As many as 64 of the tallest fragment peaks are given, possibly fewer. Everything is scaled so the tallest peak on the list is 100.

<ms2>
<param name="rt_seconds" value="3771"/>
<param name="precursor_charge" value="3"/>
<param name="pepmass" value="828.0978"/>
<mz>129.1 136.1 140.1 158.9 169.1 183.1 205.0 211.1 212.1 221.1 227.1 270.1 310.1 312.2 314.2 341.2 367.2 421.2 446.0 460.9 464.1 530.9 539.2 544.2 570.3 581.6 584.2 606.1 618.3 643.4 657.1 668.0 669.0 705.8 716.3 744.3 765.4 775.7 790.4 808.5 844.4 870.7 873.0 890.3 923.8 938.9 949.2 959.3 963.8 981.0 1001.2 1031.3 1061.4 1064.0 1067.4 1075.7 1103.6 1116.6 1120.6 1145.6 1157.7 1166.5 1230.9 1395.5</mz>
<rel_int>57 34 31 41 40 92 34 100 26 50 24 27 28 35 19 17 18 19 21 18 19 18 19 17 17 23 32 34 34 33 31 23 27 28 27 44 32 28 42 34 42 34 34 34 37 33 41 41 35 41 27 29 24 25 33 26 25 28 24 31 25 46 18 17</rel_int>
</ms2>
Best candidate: not identified
Observed mass: 2481.272 Da

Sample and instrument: The sample derives from Mus musculus. Experimental condition: strain: Swiss; material: brain synaptic membrane fraction; time: postnatal day 15; extract: co-immunoprecipitation, on-bead tryptic digest. Digestion: trypsin. Measured on Orbitrap Fusion (HCD). Expect fragment mass errors of up to 0.5 m/z.